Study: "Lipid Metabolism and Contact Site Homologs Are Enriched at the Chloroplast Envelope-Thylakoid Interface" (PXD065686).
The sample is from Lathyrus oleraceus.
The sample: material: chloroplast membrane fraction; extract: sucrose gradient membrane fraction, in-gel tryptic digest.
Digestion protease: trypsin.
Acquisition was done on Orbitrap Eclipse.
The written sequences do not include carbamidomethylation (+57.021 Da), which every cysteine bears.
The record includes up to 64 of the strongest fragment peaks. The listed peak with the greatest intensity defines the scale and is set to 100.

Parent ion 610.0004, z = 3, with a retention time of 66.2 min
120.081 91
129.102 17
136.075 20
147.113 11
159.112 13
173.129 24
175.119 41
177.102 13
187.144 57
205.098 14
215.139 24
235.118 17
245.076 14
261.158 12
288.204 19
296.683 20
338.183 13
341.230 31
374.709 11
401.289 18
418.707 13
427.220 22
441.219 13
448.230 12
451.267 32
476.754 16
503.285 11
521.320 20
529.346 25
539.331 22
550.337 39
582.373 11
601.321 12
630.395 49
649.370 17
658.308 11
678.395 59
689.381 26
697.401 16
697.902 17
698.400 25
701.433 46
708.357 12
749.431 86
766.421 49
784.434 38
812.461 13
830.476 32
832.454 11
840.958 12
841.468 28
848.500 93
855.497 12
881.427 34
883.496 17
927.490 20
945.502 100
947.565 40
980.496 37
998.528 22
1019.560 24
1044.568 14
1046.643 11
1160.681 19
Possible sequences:
1. FGQTPHNVVVAQVLYR (0.99)
Monoisotopic mass: 1826.9792 Da; Precursor error: +0.1 ppm; Matched intensity: 45%; Backbone bonds with an ion: 14 of 15; Observed mass: 1826.979 Da
Fragment matches: 175.119: y1, 338.183: y2, 451.267: y3, 550.337: y4, 678.395: y5, 749.431: y6, 848.500: y7, 947.565: y8, 1046.643: y9, 1160.681: y10, 649.370: y11++, 697.902: y12++, 812.461: y14++, 840.958: y15++, 205.098: b2, 881.427: b8, 441.219: b8++, 980.496: b9, 832.454: y15-NH3++, 177.102: a2, 235.118: internal PH, 448.230: internal PHNV, 120.081: imm F, 136.075: imm Y, 698.400: y12++ isotope